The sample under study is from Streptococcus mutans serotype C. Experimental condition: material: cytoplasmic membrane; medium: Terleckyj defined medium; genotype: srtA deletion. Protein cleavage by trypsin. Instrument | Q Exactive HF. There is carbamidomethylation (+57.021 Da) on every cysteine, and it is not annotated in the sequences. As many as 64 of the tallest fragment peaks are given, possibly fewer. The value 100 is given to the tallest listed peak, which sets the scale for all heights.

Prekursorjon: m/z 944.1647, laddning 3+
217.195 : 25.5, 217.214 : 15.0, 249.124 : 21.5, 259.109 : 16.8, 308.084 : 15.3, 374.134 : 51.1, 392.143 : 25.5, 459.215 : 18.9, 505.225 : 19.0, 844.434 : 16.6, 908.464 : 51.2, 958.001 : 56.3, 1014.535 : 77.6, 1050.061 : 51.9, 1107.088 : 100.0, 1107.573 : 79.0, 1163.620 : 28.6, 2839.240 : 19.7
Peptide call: EFDLLNALVENINQVMTREELLAR
Match confidence: 0.90
Could also be: none found
PTMs: none; Chemical formula: C123H204N34O40S; Explained intensity: 72%; Neutral mass: 2829.472 Da
Peak labels:
* 908.464 = y15^2+
* 958.001 = y16^2+
* 1014.535 = y17^2+
* 1050.061 = y18^2+
* 1107.088 = y19^2+
* 1163.620 = y20^2+
* 392.143 = b3
* 505.225 = b4
* 259.109 = b2-H2O
* 374.134 = b3-H2O
* 249.124 = a2